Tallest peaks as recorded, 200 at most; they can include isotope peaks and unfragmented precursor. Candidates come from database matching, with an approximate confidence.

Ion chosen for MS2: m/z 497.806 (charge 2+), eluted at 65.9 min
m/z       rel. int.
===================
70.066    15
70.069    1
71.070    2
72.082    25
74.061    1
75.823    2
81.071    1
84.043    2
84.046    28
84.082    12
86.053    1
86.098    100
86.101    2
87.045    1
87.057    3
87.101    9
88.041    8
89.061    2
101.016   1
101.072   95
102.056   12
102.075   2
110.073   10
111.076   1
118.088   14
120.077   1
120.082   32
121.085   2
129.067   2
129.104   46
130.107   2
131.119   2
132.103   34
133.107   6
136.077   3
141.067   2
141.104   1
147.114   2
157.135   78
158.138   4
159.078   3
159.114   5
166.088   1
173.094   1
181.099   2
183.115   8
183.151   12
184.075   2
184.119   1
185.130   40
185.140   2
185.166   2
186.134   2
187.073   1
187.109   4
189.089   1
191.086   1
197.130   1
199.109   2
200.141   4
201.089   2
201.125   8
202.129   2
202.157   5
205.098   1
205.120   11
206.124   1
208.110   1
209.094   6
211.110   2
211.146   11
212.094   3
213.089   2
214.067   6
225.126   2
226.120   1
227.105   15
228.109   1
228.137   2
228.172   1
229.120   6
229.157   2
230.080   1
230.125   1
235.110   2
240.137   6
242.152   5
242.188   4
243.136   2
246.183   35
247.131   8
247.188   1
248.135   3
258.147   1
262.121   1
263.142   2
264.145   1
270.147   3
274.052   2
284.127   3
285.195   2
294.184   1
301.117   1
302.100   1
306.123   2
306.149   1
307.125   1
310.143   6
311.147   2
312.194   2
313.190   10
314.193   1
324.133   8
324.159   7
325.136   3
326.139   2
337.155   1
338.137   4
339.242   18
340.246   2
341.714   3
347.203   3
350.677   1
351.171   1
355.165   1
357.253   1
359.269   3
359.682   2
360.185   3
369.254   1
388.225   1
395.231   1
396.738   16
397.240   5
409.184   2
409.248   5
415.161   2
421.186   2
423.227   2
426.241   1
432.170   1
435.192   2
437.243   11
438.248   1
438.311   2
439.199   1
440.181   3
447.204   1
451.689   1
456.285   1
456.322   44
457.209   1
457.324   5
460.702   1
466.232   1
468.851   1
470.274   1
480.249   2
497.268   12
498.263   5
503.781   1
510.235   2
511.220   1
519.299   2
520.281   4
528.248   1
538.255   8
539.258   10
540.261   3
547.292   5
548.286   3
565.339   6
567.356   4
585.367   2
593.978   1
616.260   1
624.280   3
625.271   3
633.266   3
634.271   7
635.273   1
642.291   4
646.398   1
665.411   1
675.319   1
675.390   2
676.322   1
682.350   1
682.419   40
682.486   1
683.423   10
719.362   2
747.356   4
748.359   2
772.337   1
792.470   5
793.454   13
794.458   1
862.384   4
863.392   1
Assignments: y1 +V (118.088), y2 +K (246.183), y3 +I (359.269), y4 +P (456.322), y5 +E (585.367), y6 +P (682.419), y6^2 (341.714), b2 +AL (185.130), b3 +Q (313.190), y2-H2O (228.172), y2-NH3 (229.157), y4-H2O (438.311), y5-H2O (567.356), y7-H2O (792.470), y7-NH3 (793.454), y7-H2O^2 (396.738), a2 (157.135), a3 (285.195), PI-CO internal (183.151), PE-CO internal (199.109), PE-H2O internal (209.094), PI internal (211.146), QP internal (226.120), PE internal (227.105), LQ internal (242.152), IK internal (242.188), PEP-H2O internal (306.149), PEP internal (324.159), QPE-H2O internal (337.155), PIK internal (339.242), QPE internal (355.165), PEPI internal (437.243), PEPIK internal (565.339), imm P (70.066), imm V (72.082), imm E-H2O (84.046), imm K-NH3 (84.082), imm L/I (86.098), imm Q (101.072), imm E (102.056), imm P 13C (71.070), imm Q 13C (102.075), a2 13C (158.138), b2 13C (186.134), PE internal 13C (228.109), y2 13C (247.188), b3 13C (314.193), PIK internal 13C (340.246), y7-H2O^2 13C (397.240), PEPI internal 13C (438.248), y4 13C (457.324), y6 13C (683.423), y7-NH3 13C (794.458)
Ranking: {"ALQPEPIKV": "secure"}
Molecular formula: C46H79N11O13
Calculated mass: 993.5859 Da
Cleavages seen: 7 of 8
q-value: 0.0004
Protein's organism: Homo sapiens
Observed mass: 993.597 Da
Residues whose order the peaks leave open: A1-L2

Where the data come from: Taxonomy: Homo sapiens. No protease digestion was performed before the peptides were measured. Instrument: Q Exactive HF (fragmentation by HCD).